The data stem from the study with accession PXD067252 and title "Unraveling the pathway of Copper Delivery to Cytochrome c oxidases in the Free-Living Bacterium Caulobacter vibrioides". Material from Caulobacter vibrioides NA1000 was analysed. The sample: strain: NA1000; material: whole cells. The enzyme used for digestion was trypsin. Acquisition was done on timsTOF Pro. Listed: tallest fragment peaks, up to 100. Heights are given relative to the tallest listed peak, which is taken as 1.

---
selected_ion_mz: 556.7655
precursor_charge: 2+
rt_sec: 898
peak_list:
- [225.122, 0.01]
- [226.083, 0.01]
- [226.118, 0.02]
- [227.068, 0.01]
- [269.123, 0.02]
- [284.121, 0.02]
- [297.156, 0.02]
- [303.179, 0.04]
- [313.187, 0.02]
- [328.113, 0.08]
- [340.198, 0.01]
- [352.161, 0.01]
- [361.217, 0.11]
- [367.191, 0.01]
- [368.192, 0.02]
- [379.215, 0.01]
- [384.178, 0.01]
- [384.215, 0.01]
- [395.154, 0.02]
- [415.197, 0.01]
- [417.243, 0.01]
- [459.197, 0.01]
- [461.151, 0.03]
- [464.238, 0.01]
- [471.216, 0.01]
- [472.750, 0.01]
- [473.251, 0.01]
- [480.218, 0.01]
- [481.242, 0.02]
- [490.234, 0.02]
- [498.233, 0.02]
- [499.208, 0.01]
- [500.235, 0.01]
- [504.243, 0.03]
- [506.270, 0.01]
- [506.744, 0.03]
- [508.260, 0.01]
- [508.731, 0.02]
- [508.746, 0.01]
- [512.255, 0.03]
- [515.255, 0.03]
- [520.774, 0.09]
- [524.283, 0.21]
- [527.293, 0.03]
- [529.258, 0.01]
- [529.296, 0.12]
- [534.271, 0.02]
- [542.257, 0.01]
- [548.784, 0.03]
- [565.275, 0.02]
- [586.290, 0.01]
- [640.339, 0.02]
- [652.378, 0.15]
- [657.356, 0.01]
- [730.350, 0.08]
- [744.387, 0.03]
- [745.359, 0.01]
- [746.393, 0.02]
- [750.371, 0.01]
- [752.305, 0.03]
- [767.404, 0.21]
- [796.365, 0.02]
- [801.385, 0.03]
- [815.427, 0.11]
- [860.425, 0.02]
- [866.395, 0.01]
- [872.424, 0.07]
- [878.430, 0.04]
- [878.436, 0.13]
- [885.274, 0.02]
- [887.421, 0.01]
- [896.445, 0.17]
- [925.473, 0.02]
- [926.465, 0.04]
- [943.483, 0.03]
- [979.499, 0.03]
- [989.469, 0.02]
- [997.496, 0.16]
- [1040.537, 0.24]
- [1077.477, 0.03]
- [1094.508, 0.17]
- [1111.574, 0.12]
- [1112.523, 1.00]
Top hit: DTEDKYSVR, probability 0.99
Modified residues: none | Elemental formula: C46H73N13O19 | Theoretical neutral mass: 1111.5146 Da | Explained intensity: 51% | Bonds covered: 6 of 8 | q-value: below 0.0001 | Source protein: Type I secretion outer membrane protein RsaFa (rsaFa, A0A0H3C731) | Position in protein: 174-182 | Species: Caulobacter vibrioides | Observed mass: 1111.516 Da | Residues the ladder does not order: S7-R9
Peak assignments: 328.113 (b3-H2O); 361.217 (y3); 461.151 (b4); 506.270 (y4-H2O); 524.283 (y4); 652.378 (y5); 750.371 (y6-NH3); 752.305 (b6); 767.404 (y6); 878.436 (y7-H2O); 896.445 (y7); 997.496 (y8); 1112.523 (parent)